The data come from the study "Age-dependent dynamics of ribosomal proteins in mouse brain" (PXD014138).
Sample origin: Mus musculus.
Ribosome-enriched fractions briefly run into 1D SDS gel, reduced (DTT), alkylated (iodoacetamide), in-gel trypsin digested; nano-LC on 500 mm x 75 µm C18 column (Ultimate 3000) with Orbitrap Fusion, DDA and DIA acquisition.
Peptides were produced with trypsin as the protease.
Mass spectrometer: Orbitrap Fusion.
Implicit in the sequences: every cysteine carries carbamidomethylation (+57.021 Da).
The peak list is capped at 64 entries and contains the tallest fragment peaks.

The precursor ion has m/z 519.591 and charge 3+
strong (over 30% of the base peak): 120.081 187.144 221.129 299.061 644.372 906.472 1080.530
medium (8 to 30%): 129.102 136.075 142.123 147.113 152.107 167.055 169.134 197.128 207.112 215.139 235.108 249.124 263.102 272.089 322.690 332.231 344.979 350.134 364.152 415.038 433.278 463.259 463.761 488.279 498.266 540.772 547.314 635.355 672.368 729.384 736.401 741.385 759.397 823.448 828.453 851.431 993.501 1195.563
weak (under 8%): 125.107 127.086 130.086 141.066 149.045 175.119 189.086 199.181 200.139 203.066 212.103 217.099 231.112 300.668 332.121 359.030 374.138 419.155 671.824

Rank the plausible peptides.
LTFDSSFS[Formyl]PNTGKK (probable)

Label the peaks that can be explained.
| m/z | ion |
|---|---|
| 120.081 | F immonium |
| 644.372 | y(6) |
| 221.129 | int(TF-CO) |
| 187.144 | a(2) |
| 906.472 | y(8) |
| 1080.530 | y(10) |
| 263.102 | int(FD) |
| 741.385 | y(7)-H2O |
| 129.102 | y(1)-H2O |
| 993.501 | y(9) |
| 759.397 | y(7) |
| 1195.563 | y(11) |
| 215.139 | b(2) |
| 235.108 | int(SF) |
| 147.113 | y(1) |
| 540.772 | y(10)²⁺ |
| 207.112 | int(SF-CO) |
| 498.266 | int(PNTGK) |
| 322.690 | y(6)²⁺ |
| 364.152 | int(TFD) |
| 547.314 | y(5) |
| 332.231 | y(3) |
| 433.278 | y(4) |
| 197.128 | b(2)-H2O |
| 249.124 | int(TF) |
| 350.134 | int(FDS) |
| 130.086 | y(1)-NH3 |
| 217.099 | int(SF-H2O) |
| 203.066 | int(DS) |
| 212.103 | int(PN) |
| 231.112 | int(TF-H2O) |
| 671.824 | y(12)²⁺ |

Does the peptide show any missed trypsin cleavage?
1 skipped, after K13.

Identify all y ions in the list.
y1, y3, y4, y5, y6, y7, y8, y9, y10, y11 and y12.

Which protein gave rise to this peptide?
Non-selective voltage-gated ion channel VDAC1 (Vdac1, Q60932), residues 110 to 123.